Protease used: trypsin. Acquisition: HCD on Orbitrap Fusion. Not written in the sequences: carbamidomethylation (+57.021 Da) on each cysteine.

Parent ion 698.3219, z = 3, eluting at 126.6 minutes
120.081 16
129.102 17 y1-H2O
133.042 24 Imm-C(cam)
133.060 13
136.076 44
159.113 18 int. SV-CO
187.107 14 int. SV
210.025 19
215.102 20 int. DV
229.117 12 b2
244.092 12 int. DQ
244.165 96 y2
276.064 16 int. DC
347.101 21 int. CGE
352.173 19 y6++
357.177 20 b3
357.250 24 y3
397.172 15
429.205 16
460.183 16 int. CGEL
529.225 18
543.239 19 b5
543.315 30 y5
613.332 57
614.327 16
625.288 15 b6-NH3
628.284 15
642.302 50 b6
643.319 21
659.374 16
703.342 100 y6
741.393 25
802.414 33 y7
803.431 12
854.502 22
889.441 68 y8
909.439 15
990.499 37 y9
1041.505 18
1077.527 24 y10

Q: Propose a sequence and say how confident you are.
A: LDQADVVDCSTSVCGELPK (99%)